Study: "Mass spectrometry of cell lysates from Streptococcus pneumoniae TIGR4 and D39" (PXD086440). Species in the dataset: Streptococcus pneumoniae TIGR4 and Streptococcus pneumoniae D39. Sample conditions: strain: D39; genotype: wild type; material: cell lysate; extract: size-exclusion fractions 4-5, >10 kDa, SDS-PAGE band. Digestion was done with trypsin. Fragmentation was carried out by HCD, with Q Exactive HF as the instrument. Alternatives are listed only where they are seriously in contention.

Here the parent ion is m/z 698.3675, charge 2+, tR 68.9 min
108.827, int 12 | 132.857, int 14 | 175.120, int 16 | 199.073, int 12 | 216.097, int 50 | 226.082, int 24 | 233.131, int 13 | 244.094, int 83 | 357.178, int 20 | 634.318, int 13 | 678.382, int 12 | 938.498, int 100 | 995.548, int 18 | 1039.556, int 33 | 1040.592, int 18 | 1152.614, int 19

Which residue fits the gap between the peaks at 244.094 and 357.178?
The match is leucine or isoleucine (L/I): gap 113.084, residue mass 113.084.

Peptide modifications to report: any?
None.

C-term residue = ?
That is arginine (R).

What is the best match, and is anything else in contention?
NEITPYLYNIR - 99%

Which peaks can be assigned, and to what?
175.120 y1 | 216.097 a2 | 226.082 b2-H2O | 244.094 b2 | 357.178 b3 | 678.382 y5 | 938.498 y7 | 1039.556 y8

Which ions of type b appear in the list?
b2 and b3.

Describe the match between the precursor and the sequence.
Calc. m/z 698.3670, error +0.7 ppm.